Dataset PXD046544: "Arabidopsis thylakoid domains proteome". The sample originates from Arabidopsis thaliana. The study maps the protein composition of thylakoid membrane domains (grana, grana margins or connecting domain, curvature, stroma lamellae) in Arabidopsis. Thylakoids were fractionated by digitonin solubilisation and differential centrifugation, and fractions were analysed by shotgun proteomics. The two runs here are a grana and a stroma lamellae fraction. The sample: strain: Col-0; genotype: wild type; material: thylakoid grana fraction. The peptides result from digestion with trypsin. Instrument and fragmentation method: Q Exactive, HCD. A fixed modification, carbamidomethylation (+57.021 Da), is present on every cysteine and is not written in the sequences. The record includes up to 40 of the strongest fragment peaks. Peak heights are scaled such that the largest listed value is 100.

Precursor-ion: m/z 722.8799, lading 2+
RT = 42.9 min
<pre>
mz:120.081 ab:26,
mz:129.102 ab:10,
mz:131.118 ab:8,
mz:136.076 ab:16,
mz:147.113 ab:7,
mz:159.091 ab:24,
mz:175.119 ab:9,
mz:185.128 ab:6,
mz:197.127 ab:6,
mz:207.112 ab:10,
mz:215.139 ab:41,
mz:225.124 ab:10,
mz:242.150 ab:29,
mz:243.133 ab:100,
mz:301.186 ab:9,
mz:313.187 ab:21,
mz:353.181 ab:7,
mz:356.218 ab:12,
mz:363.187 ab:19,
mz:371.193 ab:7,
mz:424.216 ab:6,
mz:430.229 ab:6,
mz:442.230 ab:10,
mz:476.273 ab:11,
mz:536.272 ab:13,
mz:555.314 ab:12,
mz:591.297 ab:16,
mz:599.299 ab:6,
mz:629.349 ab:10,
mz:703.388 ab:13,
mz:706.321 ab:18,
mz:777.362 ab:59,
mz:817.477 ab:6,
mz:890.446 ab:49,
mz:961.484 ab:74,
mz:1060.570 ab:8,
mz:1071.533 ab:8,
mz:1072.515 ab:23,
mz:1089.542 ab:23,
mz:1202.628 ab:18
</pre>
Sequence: LEIQAIADDITS[Formyl]K
Chance of being right: 65%
Runners-up: LEIQAIADDIT[Formyl]SK (20%)
The fragments leave the site open.
Source protein: Cytochrome b6 (petB, P56773)
Residues: 12-24
Protein's organism: Arabidopsis thaliana
Annotated peaks for the first candidate:
- b2, 243.133
- y9, 961.484
- y7, 777.362
- y8, 890.446
- a2, 215.139
- IQ internal, 242.150
- y10-NH3, 1072.515
- y10, 1089.542
- IQA internal, 313.187
- y3, 363.187
- y6, 706.321
- y11, 1202.628
- y5, 591.297
- y10-H2O²⁺, 536.272
- b3, 356.218
- b5, 555.314
- y4, 476.273
- y1-H2O, 129.102
- EIQA internal, 442.230
- b2-H2O, 225.124
- y10-H2O, 1071.533
- EIQ internal, 371.193
- EIQ-H2O internal, 353.181
- y1, 147.113
- AI internal, 185.128